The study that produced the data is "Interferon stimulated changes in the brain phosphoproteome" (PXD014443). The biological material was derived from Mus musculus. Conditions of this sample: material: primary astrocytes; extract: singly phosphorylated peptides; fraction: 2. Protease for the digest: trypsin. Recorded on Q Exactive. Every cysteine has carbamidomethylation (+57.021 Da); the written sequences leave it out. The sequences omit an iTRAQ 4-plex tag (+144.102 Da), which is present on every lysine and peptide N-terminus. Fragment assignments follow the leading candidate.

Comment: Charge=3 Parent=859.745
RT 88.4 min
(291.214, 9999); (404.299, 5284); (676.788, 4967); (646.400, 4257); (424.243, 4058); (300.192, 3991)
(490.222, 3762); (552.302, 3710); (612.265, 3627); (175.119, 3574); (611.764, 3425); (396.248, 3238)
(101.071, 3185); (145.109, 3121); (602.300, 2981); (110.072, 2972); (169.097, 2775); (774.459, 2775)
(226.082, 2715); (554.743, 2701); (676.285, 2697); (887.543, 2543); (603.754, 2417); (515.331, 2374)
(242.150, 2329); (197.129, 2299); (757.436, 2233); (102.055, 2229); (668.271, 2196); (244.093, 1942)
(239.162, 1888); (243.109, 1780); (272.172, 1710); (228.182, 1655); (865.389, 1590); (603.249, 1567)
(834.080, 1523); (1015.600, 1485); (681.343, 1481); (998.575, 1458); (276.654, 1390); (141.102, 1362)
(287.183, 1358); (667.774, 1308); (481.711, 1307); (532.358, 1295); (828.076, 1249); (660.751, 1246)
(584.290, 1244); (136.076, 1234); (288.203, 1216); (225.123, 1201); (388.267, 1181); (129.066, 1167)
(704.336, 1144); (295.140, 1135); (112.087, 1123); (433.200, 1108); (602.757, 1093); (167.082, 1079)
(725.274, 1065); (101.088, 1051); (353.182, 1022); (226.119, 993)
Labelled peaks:
291.214,y_1
404.299,y_2
532.358,y_3
646.400,y_4
774.459,y_5
887.543,y_6
1015.600,y_7
287.183,b_2
424.243,b_3
552.302,b_4
276.654,b_4++
681.343,b_5
660.751,b_10++
725.274,b_11++
515.331,y_3-NH3
757.436,y_5-NH3
998.575,y_7-NH3
865.389,b_7-H3PO4
433.200,b_7-H3PO4++
490.222,b_8-H3PO4++
554.743,b_9-H3PO4++
611.764,b_10-H3PO4++
676.285,b_11-H3PO4++
396.248,a_3
226.082,int. NE-H2O
242.150,int. IQ
243.109,int. QN
244.093,int. NE
101.071,imm(Q)
102.055,imm(E)
110.072,imm(H)
145.109,tag ion
612.265,b_10-H3PO4++ isotope
Plausible peptides:
* AAHQES[+79.9663]DNENEIQIQNQLK	secure
PTMs: phosphorylation on S6 | Share of listed intensity explained: 62% | Cleavages seen: 13 of 18 | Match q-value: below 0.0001 | Source protein: Zinc finger MYM-type protein 4 (Zmym4, A2A791) | Location: 116-134 | Organism: Mus musculus | Precursor neutral mass: 2576.213 Da | Residues whose order the peaks leave open: A1-A2, S6-N10